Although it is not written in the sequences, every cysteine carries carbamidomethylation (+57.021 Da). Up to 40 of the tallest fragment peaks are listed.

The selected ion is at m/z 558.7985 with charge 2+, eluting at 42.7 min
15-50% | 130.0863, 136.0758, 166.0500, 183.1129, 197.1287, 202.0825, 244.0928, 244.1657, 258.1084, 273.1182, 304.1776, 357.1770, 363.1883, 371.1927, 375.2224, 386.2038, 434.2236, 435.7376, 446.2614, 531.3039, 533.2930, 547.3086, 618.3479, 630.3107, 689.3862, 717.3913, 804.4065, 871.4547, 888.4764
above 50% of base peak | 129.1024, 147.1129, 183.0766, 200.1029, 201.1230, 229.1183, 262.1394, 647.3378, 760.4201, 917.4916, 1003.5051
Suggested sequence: LDQLNSAIDK, probability 99%
Modified residues: none
Chemical formula: C47H81N13O18
Monoisotopic mass: 1115.5823 Da
Mass error: +0.2 ppm
Bond coverage: 9 of 9
Protein's organism: Solanum lycopersicum
Ion assignments:
y1-H2O 129.1024
y1-NH3 130.0863
y1 147.1129
a2 201.1230
int NS 202.0825
b2 229.1183
int DQ 244.0928
y2 262.1394
int NSA 273.1182
b3 357.1770
y3 375.2224
int LNSA 386.2038
y8-H2O++ 435.7376
y4 446.2614
y5 533.2930
y6-NH3 630.3107
y6 647.3378
y7 760.4201
y8-NH3 871.4547
y8 888.4764
y9 1003.5051

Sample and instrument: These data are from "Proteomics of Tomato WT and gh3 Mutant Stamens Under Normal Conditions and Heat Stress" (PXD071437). The sample was sourced from Solanum lycopersicum. Proteomes of tomato Micro-Tom wild type and gh3 mutant stamens are compared. Stamens from 10 mm buds were sampled under normal conditions and after 5 days of heat stress. The design tests genotype and heat effects. Experimental condition: strain: Micro-Tom; material: stamens from 10 mm floral buds. Cleaved with trypsin. What were the spectra measured on? Q Exactive.